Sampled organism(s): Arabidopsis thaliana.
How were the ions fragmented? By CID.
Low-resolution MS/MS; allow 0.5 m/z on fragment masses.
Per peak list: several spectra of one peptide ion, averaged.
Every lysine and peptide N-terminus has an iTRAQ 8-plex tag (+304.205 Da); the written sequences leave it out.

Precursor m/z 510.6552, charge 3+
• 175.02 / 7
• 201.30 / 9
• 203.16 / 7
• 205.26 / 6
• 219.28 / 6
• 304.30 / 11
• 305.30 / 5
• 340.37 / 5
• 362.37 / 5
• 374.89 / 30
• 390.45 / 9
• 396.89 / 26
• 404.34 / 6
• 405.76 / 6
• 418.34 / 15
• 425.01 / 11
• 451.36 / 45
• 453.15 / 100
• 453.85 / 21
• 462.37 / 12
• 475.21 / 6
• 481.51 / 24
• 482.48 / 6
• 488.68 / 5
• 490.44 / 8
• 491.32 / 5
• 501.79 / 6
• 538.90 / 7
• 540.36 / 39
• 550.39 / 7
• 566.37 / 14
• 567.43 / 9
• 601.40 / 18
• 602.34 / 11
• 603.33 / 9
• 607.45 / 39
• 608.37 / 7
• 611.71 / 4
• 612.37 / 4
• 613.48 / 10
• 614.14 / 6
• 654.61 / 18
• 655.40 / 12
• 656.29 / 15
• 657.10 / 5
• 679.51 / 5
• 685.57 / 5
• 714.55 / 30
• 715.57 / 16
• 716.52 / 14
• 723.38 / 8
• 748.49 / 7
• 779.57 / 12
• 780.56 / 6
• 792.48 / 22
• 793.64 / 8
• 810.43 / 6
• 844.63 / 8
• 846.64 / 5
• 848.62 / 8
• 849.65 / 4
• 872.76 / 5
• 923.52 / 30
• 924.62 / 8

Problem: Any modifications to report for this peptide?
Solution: No, none to report.

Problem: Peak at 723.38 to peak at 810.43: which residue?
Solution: The gap is 87.05, which matches serine (S), residue mass 87.03.

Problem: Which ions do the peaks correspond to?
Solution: {"y3²⁺": 304.30, "b4²⁺": 362.37, "b5-H2O²⁺": 396.89, "y5²⁺": 404.34, "b5²⁺": 405.76, "y1": 451.36, "y6²⁺": 453.85, "b6²⁺": 462.37, "y2-H2O": 490.44, "b8²⁺": 540.36, "y3": 607.45, "y3+i": 608.37, "b4": 723.38, "b5-H2O": 792.48, "b5-H2O+i": 793.64, "b5": 810.43, "b6": 923.52, "b6+i": 924.62}

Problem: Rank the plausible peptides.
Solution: YVGVSLVGK - high

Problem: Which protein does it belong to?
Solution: D-3-phosphoglycerate dehydrogenase 1, chloroplastic (PGDH1, O49485), residues 193 to 201 (shared; other genes: 2).

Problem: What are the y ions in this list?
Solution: y1, y3, y5 and y6.

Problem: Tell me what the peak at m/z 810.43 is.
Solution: For m/z 810.43, the assignment is b5: the first 5 residues (YVGVS), charge 1+.

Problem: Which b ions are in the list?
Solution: b4, b5, b6 and b8.